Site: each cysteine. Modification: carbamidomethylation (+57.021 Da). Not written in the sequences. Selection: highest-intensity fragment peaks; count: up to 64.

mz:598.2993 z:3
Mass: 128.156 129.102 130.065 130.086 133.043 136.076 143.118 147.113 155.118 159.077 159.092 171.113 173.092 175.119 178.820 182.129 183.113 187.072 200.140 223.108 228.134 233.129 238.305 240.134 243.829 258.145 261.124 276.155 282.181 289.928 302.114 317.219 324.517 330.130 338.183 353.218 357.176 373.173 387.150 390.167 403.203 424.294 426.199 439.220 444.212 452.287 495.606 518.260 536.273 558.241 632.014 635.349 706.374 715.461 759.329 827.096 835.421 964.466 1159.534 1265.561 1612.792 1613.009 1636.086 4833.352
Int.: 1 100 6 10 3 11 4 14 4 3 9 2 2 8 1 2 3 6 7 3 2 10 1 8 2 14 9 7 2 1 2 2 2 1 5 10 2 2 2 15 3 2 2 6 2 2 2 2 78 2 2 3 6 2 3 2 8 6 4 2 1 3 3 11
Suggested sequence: AKAEKDWEEAVPYEK (almost certain)
Modified residues: none
Molecular formula: C81H121N19O27
Calculated monoisotopic mass: 1791.8679 Da
Precursor error: +4.5 ppm
Share of listed intensity explained: 73%
Cleavages seen: 9 of 14
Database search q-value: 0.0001
Stretches of unproven order: A1-K2, A3-K5, D6-W7, A10-V11
Assigned peaks: y1 147.113, y2 276.155, y3 439.220, y4 536.273, y6 706.374, y7 835.421, y8 964.466, y10 1265.561, b2 200.140, y1-H2O 129.102, y1-NH3 130.086, y2-H2O 258.145, y4-H2O 518.260, b2-H2O 182.129, b2-NH3 183.113, int AV-CO 143.118, int AV 171.113, int PY-CO 233.129, int PY 261.124, int DW 302.114, int EEA 330.130, int EKD 373.173, int PYE 390.167, int AEKD 444.212, imm(Y) 136.076, imm(W) 159.092

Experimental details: Biological source: Schistosoma mansoni. Protein digestion was performed with trypsin.